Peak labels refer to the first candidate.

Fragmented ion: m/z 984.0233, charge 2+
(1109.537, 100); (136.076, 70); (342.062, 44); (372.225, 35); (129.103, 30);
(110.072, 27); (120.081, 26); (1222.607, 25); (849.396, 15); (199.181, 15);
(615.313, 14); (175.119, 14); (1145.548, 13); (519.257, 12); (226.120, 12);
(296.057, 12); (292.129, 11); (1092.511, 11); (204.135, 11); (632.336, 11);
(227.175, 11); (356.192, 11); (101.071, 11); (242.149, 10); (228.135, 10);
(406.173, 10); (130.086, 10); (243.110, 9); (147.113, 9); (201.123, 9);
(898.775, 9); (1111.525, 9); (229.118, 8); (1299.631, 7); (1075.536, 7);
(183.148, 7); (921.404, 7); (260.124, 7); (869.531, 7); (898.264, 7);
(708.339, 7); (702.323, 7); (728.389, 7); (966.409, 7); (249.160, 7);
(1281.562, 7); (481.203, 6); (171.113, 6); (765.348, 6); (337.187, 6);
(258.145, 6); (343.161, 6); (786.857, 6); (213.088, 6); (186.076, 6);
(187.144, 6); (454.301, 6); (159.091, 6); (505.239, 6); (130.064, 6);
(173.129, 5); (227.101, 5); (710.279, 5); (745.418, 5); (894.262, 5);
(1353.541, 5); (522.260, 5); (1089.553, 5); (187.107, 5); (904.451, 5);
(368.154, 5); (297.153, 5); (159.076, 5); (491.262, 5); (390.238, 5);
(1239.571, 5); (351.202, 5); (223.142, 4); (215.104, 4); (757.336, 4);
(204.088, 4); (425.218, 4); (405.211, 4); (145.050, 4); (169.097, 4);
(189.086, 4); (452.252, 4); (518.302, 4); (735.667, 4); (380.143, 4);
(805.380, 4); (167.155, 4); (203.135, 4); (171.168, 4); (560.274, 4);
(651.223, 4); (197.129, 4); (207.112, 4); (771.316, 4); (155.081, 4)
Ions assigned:
101.071,imm. Q
120.081,imm. F
129.103,y1-H2O+
130.086,y1-NH3+
136.076,imm. Y
147.113,y1+
199.181,a2+
227.175,b2+
297.153,internal PAQ
356.192,internal QNI
372.225,b3-H2O+
390.238,b3+
405.211,internal LYQ
406.173,internal YQN
505.239,y4-NH3+
518.302,b4+
519.257,internal LYQN
522.260,y4+
615.313,b5-NH3+
632.336,b5+
702.323,internal PAQQYN
728.389,b6-NH3+
745.418,b6+
1092.511,y9-NH3+
1109.537,y9+
1222.607,y10+
Top hit: ILYQNIIPAQQYNFNK, probability 0.99
Modified residues: none; Formula: C92H139N23O25; Monoisotopic mass: 1966.0312 Da; Precursor error: +0.4 ppm; Share of listed intensity explained: 46%; Bond coverage: 8 of 15; Species: Danio rerio; Observed mass: 1966.032 Da; Order not shown by the fragments: P8-Y12, N13-N15

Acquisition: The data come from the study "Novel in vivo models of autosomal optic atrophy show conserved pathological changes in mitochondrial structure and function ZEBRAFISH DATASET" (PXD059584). Sample from Danio rerio. The sample: material: larval heads. The proteins had been digested by trypsin. MS/MS acquired on Q Exactive. Fragments with a clear isotope pattern were recalculated as singly charged ions.